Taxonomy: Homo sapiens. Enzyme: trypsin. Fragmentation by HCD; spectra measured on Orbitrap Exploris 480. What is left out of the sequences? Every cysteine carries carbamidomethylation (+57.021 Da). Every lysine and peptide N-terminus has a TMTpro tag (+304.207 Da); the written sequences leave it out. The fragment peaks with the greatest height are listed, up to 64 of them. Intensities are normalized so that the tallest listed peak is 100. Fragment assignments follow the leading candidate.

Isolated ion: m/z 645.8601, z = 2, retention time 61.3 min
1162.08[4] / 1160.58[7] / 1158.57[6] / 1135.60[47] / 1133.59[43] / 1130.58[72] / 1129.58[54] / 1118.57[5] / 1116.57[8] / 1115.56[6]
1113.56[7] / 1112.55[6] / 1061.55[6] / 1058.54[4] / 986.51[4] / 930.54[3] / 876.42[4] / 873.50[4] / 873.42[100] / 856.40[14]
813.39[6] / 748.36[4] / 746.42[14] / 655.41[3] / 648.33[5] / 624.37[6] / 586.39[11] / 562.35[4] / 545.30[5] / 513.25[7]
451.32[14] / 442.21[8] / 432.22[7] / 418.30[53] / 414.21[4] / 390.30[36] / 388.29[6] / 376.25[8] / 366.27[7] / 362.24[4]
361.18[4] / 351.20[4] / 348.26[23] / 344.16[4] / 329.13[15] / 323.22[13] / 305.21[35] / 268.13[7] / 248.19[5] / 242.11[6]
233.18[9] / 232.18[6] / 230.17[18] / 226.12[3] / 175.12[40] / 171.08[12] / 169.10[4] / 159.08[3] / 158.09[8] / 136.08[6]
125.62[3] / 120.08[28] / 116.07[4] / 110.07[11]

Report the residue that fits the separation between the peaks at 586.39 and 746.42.
The residue matching the gap of 160.03 is cysteine (C) with carbamidomethylation, residue mass 160.03.

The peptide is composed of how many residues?
The peptide has 9 residues.

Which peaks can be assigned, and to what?
175.12: y1, 361.18: y3, 432.22: y4, 545.30: y5, 873.42: y8, 418.30: b1, 586.39: b3, 746.42: b4, 930.54: b6, 158.09: y1-NH3, 344.16: y3-NH3, 856.40: y8-NH3, 390.30: a1, 329.13: int PAC, 442.21: int PACI, 513.25: int PACIA, 305.21: whole tag

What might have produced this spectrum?
IPACIAGER - almost certain

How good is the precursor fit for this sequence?
Error -2.3 ppm vs. calculated m/z 645.8616.

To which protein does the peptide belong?
Neutrophil defensin 3 (DEFA3, P59666), residues 70 to 78 (not unique: other genes encoding it, 1).

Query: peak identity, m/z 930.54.
The signal at m/z 930.54 is annotated b6: the first 6 residues (IPACIA), charge 1+.